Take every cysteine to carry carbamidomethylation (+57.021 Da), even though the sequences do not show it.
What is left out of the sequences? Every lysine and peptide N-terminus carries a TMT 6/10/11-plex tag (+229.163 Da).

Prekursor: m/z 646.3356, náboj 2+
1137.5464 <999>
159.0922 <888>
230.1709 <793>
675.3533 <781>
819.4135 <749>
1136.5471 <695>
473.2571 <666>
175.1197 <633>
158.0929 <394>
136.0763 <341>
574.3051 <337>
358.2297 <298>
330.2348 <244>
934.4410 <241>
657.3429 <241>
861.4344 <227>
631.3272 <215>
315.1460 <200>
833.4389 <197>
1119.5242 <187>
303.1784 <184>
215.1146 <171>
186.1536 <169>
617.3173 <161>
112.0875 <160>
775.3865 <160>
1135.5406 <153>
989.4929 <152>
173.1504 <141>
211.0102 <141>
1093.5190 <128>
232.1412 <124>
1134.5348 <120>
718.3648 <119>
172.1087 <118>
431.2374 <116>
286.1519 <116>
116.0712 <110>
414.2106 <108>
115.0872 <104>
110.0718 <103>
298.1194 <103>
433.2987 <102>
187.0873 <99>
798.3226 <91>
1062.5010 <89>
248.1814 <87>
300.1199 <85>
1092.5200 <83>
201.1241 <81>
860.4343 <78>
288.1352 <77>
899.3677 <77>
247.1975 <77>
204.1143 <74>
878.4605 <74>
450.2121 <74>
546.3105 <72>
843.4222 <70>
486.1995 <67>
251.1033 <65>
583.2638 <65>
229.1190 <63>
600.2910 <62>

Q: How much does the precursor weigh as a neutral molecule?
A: It is 1290.657 Da, since (m/z − 1.00728) × 2 gives that value.

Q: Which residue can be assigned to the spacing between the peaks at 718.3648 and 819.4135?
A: Between the peaks lies a gap of 101.0487, matching threonine (T), for which the residue mass is 101.0477.

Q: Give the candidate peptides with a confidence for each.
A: QN[Deamidated]TTWQAGR (confident)

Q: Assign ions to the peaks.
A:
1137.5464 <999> [unassigned]
159.0922 <888> [immonium W]
230.1709 <793> [cleaved tag]
675.3533 <781> [b4]
819.4135 <749> [y7]
1136.5471 <695> [unassigned]
473.2571 <666> [b2]
175.1197 <633> [y1]
158.0929 <394> [y1-NH3]
136.0763 <341> [unassigned]
574.3051 <337> [b3]
358.2297 <298> [b1]
330.2348 <244> [a1]
934.4410 <241> [y8]
657.3429 <241> [b4-H2O]
861.4344 <227> [b5]
631.3272 <215> [unassigned]
315.1460 <200> [internal-WQ]
833.4389 <197> [a5]
1119.5242 <187> [unassigned]
303.1784 <184> [y3]
215.1146 <171> [y2-NH3]
186.1536 <169> [unassigned]
617.3173 <161> [y5]
112.0875 <160> [immonium R-NH3]
775.3865 <160> [unassigned]
1135.5406 <153> [unassigned]
989.4929 <152> [b6]
173.1504 <141> [unassigned]
211.0102 <141> [unassigned]
1093.5190 <128> [unassigned]
232.1412 <124> [y2]
1134.5348 <120> [unassigned]
718.3648 <119> [y6]
172.1087 <118> [unassigned]
431.2374 <116> [y4]
286.1519 <116> [y3-NH3]
116.0712 <110> [unassigned]
414.2106 <108> [y4-NH3]
115.0872 <104> [unassigned]
110.0718 <103> [unassigned]
298.1194 <103> [unassigned]
433.2987 <102> [unassigned]
187.0873 <99> [unassigned]
798.3226 <91> [unassigned]
1062.5010 <89> [unassigned]
248.1814 <87> [unassigned]
300.1199 <85> [unassigned]
1092.5200 <83> [unassigned]
201.1241 <81> [unassigned]
860.4343 <78> [unassigned]
288.1352 <77> [internal-TW]
899.3677 <77> [unassigned]
247.1975 <77> [unassigned]
204.1143 <74> [unassigned]
878.4605 <74> [unassigned]
450.2121 <74> [unassigned]
546.3105 <72> [a3]
843.4222 <70> [b5-H2O]
486.1995 <67> [unassigned]
251.1033 <65> [unassigned]
583.2638 <65> [unassigned]
229.1190 <63> [unassigned]
600.2910 <62> [y5-NH3]

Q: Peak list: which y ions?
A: y1, y2, y3, y4, y5, y6, y7 and y8.

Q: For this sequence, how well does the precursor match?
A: The error is +3.6 ppm, given a calculated m/z of 646.3333.

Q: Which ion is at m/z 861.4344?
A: At m/z 861.4344: b5, corresponding to the first 5 residues (QNTTW), charge 1+.

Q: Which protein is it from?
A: Cathepsin B (Ctsb, P10605), residues 37 to 45.